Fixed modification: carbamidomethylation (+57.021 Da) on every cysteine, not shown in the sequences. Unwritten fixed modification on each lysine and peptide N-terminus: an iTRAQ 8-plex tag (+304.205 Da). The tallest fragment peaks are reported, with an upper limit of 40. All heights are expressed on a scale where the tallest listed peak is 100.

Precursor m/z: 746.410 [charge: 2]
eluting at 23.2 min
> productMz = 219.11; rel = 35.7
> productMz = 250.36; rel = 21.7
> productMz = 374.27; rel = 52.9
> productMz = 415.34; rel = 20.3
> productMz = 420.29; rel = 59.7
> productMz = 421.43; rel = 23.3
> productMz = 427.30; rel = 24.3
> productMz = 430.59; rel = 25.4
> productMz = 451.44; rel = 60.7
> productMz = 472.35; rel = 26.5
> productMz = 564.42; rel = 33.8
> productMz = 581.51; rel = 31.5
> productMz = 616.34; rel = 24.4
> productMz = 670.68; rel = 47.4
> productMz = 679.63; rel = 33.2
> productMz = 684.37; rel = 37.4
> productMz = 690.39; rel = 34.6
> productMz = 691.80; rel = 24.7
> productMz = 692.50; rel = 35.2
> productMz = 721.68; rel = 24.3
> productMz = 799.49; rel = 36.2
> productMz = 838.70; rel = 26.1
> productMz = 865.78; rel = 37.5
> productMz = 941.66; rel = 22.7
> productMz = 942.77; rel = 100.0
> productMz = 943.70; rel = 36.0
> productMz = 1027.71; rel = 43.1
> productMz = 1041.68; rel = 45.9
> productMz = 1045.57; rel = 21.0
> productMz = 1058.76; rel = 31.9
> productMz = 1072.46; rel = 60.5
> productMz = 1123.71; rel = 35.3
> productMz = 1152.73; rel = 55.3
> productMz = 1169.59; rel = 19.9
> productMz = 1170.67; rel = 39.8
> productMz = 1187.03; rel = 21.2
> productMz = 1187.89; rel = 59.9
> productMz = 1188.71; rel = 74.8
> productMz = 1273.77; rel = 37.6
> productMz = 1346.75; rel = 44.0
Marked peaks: b5 at 942.77 | y1 at 451.44 | y6 at 1072.46 | b1 at 420.29 | b6 at 1041.68 | b3 at 684.37 | b5 13C at 943.70 | y3 at 679.63 | b1 13C at 421.43
Likeliest peptide: DTYEEVK
Certainty: 0.90
Modified residues: only the fixed ones | Chemical formula: C52[13C]14H106N14[15N]2O22 | Calculated monoisotopic mass: 1490.8078 Da | Explained intensity: 30% | Backbone bonds with an ion: 5 of 6 | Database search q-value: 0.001 | Source protein: Ethanolamine-phosphate cytidylyltransferase (Pcyt2, O88637) | Observed mass: 1490.805 Da | Order taken from the database: T2-Y3

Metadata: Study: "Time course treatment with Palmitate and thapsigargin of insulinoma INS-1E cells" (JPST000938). Taxonomy: Rattus rattus. Recorded for this sample: material: INS-1E insulinoma cells; strain: INS-1E. Protein cleavage by trypsin. Measured on LTQ Orbitrap Velos (CID). Fragment m/z values are accurate only to about 0.5.